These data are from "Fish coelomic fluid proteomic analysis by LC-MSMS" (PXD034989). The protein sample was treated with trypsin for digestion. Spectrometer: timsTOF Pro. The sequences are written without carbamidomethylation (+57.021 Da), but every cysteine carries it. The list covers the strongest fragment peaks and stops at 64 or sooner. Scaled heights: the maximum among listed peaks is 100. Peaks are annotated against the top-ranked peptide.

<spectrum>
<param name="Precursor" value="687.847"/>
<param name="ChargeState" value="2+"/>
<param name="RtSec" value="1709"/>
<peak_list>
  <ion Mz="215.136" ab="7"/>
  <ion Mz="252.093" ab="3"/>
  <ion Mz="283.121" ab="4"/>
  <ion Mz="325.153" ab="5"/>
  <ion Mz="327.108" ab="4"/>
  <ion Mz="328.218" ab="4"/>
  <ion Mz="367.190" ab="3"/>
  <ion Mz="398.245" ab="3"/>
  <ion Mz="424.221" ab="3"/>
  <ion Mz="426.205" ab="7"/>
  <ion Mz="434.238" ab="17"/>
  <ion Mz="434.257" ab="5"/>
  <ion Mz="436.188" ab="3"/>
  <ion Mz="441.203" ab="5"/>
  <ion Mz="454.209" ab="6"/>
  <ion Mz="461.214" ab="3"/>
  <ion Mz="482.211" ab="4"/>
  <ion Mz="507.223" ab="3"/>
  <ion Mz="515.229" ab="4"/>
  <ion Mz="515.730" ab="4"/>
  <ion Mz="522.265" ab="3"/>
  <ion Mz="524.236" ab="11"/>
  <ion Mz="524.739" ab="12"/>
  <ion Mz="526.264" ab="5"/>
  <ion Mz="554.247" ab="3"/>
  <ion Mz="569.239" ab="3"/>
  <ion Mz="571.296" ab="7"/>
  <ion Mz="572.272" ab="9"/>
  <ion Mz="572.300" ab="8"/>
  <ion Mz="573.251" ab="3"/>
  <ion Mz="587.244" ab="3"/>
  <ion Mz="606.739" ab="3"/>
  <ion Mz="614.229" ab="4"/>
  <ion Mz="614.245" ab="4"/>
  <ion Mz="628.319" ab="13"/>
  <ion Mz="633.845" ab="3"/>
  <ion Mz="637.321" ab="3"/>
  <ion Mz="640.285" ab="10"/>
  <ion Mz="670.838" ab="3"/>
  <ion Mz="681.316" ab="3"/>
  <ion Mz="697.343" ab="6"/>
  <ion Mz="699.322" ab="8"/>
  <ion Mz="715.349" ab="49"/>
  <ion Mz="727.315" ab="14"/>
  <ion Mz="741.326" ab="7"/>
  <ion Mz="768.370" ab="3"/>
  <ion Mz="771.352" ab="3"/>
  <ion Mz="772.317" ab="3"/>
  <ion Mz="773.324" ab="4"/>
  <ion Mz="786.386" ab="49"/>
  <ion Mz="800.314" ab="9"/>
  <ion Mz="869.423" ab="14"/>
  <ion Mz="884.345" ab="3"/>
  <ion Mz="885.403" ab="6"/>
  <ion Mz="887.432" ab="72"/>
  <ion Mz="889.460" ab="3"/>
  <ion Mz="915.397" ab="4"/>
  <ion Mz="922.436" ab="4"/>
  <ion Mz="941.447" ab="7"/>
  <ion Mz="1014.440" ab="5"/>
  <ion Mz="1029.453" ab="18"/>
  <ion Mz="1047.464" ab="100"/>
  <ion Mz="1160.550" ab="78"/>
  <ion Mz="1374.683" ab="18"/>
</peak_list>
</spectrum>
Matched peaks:
b2: 215.136
b3: 328.218
y3: 434.238
internal GHWT: 482.211
y9-18^2: 515.229
y9-18^2 isotope: 515.730
y9^2: 524.236
y9^2 isotope: 524.739
y4: 571.296
y5: 628.319
y11^2: 637.321
y6-18: 697.343
y6: 715.349
y7-18: 768.370
y7: 786.386
y8-18: 869.423
y8: 887.432
b9: 941.447
y9-18: 1029.453
y9: 1047.464
y10: 1160.550
p: 1374.683
Match: TIICTASGHWTK 99%
Molecular formula: C60H95N17O18S
Intensity explained: 72%
Source protein: Beta-2-glycoprotein 1 (LOC106564885, A0A1S3L7B6)
Residues: 65-76
Measured neutral mass: 1373.679 Da
Stretches of unproven order: W10-K12